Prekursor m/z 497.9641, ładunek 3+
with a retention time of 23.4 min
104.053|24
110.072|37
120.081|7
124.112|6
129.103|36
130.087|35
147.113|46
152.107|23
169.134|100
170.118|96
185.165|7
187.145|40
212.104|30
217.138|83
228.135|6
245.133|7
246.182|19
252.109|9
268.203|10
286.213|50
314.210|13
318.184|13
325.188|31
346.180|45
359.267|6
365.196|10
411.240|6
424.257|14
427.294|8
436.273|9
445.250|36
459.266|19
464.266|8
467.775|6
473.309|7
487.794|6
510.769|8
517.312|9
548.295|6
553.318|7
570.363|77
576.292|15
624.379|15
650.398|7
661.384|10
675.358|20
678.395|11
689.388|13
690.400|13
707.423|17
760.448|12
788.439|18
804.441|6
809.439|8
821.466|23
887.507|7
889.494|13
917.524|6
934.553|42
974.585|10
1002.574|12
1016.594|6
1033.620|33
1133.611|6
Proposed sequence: IMK(hib)VLNHPNIVK (good)
Formula: C68H118N18O17S; Calculated mass: 1490.8643 Da; Precursor error: +4.1 ppm; Share of listed intensity explained: 64%; Bonds covered: 10 of 11; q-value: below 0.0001; From protein: Serine/threonine-protein kinase MARK2 (Mark2, Q05512); Protein positions: 103-114; Organism: Mus musculus; Stretches of unproven order: I1-M2
Marked peaks:
| m/z | ion |
|---|---|
| 104.053 | immonium M |
| 110.072 | immonium H |
| 129.103 | y1-H2O |
| 130.087 | y1-NH3 |
| 147.113 | y1 |
| 212.104 | int(PN) |
| 217.138 | a2 |
| 228.135 | int(LN) |
| 245.133 | b2 |
| 246.182 | y2 |
| 252.109 | int(NH) |
| 286.213 | int(K(hib)V-CO) |
| 314.210 | int(K(hib)V) |
| 318.184 | int(MK(hib)-CO) |
| 325.188 | int(PNI) |
| 346.180 | int(MK(hib)) |
| 359.267 | y3 |
| 365.196 | int(LNH) |
| 411.240 | y7^2 |
| 424.257 | int(PNIV) |
| 427.294 | int(K(hib)VL) |
| 445.250 | int(MK(hib)V) |
| 459.266 | b3 |
| 464.266 | int(VLNH) |
| 467.775 | y8^2 |
| 473.309 | y4 |
| 517.312 | y9^2 |
| 570.363 | y5 |
| 624.379 | y10^2 |
| 690.400 | y6-NH3 |
| 707.423 | y6 |
| 804.441 | y7-NH3 |
| 821.466 | y7 |
| 917.524 | y8-NH3 |
| 934.553 | y8 |
| 1016.594 | y9-NH3 |
| 1033.620 | y9 |
| 1133.611 | b9 |

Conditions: The biological source of the sample is Mus musculus. The peptides come from proteins digested with trypsin. For these measurements the instrument was Q Exactive Plus and fragmentation was done by HCD.